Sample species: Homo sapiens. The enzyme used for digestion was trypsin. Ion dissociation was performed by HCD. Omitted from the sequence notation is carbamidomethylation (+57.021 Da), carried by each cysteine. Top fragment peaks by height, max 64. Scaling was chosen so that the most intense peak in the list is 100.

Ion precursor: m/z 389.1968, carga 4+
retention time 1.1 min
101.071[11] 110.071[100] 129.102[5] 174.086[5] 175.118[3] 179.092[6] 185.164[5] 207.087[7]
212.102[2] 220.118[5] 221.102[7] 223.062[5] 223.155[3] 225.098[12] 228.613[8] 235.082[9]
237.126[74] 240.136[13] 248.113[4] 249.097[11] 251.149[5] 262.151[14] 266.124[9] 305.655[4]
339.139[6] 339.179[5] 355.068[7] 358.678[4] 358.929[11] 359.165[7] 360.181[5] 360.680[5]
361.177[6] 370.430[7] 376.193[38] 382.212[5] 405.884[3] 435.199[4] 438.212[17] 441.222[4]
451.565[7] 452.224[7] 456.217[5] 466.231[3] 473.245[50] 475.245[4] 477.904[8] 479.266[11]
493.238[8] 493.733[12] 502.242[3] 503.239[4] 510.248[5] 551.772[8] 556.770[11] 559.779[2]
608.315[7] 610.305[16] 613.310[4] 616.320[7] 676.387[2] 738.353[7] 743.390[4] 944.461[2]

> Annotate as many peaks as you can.
y1 175.118 | y2 262.151 | y3 376.193 | y4 473.245 | y4++ 237.126 | y5 610.305 | y5++ 305.655 | y6 738.353 | y7++ 438.212 | y8++ 502.242 | y9++ 551.772 | y10++ 608.315 | y10+++ 405.884 | y11+++ 451.565 | b3 339.139 | b4 452.224 | b8 944.461 | b9+++ 361.177 | y3-NH3 359.165 | y4-NH3 456.217 | y4-NH3++ 228.613 | y6-H2O++ 360.680 | y8-H2O++ 493.238 | y8-NH3++ 493.733 | b4-NH3 435.199 | a2 174.086 | internal SH-H2O 207.087 | internal PN 212.102 | internal HL-CO 223.155 | internal SH 225.098 | internal HL 251.149 | internal QH 266.124 | imm(Q) 101.071 | imm(H) 110.071

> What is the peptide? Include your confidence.
NSHLVQHQHPNSR, probability 0.99

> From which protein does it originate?
Zinc finger protein 8 (ZNF8, P17098), residues 509 to 521.